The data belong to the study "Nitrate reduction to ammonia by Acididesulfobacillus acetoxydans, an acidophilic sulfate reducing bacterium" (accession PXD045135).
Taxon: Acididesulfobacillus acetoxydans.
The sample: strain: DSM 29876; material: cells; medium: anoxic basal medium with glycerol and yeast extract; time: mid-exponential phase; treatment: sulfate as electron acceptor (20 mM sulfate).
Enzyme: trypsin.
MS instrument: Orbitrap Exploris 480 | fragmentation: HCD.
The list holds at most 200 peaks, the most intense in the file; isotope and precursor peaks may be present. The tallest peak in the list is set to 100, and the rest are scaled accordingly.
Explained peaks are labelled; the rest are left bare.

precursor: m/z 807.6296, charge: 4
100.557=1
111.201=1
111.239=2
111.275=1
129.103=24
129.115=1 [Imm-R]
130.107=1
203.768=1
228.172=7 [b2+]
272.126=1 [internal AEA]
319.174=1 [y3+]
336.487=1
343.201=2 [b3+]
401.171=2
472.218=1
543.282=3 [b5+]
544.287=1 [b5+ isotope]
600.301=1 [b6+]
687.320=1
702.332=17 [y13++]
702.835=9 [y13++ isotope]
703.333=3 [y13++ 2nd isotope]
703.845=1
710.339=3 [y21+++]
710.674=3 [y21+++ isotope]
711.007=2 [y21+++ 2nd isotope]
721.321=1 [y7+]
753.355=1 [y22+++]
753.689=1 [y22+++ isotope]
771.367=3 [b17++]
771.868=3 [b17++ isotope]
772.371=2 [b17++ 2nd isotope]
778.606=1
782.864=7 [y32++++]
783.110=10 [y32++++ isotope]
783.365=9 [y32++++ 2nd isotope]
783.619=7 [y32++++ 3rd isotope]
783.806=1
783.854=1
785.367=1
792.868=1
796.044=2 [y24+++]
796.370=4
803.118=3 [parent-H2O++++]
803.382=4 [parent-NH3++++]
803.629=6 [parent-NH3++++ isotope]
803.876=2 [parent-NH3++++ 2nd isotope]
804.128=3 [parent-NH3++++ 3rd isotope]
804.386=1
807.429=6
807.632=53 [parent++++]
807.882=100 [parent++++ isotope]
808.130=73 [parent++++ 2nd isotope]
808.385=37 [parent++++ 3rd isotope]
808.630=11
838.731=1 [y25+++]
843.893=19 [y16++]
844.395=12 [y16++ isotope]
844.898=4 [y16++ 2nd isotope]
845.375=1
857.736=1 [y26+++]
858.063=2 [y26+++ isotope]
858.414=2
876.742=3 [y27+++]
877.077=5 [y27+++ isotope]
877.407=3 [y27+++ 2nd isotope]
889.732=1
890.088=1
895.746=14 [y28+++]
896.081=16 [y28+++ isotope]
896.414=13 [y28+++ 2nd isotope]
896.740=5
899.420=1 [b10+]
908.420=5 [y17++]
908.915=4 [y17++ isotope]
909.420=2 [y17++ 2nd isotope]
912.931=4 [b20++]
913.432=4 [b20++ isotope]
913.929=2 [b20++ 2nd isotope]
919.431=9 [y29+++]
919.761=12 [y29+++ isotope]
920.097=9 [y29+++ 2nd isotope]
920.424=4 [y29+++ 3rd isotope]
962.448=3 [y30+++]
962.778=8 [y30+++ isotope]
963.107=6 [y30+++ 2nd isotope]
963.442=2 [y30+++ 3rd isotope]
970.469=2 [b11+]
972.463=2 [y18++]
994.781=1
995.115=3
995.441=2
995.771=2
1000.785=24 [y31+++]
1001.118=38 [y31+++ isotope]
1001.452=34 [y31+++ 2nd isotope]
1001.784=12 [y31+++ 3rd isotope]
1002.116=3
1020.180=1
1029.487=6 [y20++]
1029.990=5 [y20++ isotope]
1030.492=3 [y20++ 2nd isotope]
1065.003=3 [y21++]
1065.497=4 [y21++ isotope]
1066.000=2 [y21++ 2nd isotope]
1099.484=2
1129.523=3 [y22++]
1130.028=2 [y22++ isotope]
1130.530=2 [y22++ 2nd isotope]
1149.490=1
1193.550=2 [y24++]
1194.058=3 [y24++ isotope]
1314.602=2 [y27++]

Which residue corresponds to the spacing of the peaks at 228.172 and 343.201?
The distance between the peaks is 115.029, which fits the residue mass of aspartate (D), 115.027.

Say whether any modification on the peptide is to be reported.
Modifications to report: none.

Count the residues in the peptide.
33 residues in total.

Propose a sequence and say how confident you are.
VKDEAGGGQGAEAGGKEPGEPRQTAEESGESGR
Est. probability: 99%